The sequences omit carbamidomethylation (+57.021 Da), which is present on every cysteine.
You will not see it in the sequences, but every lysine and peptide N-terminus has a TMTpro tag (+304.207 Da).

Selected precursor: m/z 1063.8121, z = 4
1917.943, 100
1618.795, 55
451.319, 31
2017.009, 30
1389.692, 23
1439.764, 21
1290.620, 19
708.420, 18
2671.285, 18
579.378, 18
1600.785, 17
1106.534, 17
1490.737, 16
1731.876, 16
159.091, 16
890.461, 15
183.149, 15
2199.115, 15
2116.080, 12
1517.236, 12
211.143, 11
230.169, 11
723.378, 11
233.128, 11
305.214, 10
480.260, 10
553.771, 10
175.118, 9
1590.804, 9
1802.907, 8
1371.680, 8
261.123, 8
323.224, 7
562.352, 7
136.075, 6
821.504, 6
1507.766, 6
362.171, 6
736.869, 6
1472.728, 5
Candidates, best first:
#1 RQEGDSEPSVTQIADVVTPLWTVPYTEQLEQK (99%)
Molecular formula: C176[13C]14H301N43[15N]4O62
Error: -0.1 ppm
Explained intensity: 87%
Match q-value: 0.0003
Order taken from the database: R1-D5, S6-E7, P8-S9, T18-V23, P24-Q28
Ion assignments:
451.319	y1 +K
579.378	y2 +Q
708.420	y3 +E
821.504	y4 +L
1439.764	y9
890.461	b5
1106.534	b7 +SE
553.771	b7++
1290.620	b9 +PS
1389.692	b10 +V
1490.737	b11 +T
1618.795	b12 +Q
1731.876	b13 +I
1802.907	b14 +A
1917.943	b15 +D
2017.009	b16 +V
2116.080	b17 +V
562.352	y2-NH3
1371.680	b10-H2O
1472.728	b11-H2O
736.869	b11-H2O++
1600.785	b12-H2O
2199.115	b18-H2O
1590.804	a12
183.149	internal PL-CO
211.143	internal PL
233.128	internal PY-CO
261.123	internal PY
362.171	internal PYT
136.075	immonium Y
159.091	immonium W
305.214	whole tag

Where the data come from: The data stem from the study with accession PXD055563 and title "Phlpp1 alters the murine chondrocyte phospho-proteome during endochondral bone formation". Source species: Mus musculus. Proteins were subjected to digestion with trypsin. Instrument: Orbitrap Fusion Lumos.